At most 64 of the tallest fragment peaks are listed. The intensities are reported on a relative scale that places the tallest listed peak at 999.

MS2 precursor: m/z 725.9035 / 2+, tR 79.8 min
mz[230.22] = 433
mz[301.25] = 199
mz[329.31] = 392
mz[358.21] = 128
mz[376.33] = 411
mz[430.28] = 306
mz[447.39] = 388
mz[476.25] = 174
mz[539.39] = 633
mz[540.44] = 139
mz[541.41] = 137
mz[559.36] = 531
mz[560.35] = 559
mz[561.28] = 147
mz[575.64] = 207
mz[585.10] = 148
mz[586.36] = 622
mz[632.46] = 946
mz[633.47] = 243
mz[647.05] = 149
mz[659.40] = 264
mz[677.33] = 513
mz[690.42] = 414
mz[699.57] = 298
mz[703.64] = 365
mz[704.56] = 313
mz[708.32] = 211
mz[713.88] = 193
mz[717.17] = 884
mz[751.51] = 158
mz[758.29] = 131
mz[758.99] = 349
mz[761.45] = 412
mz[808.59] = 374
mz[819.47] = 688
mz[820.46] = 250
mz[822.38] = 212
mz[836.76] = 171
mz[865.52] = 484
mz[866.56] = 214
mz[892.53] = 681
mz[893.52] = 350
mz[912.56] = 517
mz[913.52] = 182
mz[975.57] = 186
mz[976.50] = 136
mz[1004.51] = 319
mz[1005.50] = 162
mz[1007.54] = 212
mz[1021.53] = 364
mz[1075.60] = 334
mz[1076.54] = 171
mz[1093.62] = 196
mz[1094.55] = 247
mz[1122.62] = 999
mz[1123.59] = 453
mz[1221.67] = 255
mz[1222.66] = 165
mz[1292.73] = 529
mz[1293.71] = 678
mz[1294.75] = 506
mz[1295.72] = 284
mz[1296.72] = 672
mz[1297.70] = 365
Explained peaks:
376.33: y1 +K(tmt)
447.39: y2 +A
632.46: y4 +GQ
761.45: y5 +E
892.53: y6 +M
1021.53: y7 +E
1122.62: y8 +T
329.31: b1 +(tmt)-V
430.28: b2 +T
559.36: b3 +E
690.42: b4 +M
819.47: b5 +E
1004.51: b7 +GQ
1075.60: b8 +A
301.25: a1
717.17: p-H2O^2+
633.47: y4 isotope
820.46: b5 isotope
893.52: y6 isotope
1005.50: b7 isotope
1076.54: b8 isotope
1123.59: y8 isotope
Likeliest peptide: (tmt)-VTEMEGQAK(tmt)
Assignment confidence: very high, 99%
Monoisotopic mass: 1449.7903 Da | Mass error: +1.5 ppm | Intensity explained: 44% | Protein's organism: Homo sapiens | Observed mass: 1449.792 Da

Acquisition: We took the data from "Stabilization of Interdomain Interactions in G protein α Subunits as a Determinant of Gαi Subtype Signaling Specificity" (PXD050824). The sample material stems from Homo sapiens. Protease: trypsin. The instrument was Orbitrap Fusion, and the fragmentation method was CID. The fragment scans are low resolution (about ±0.5 m/z).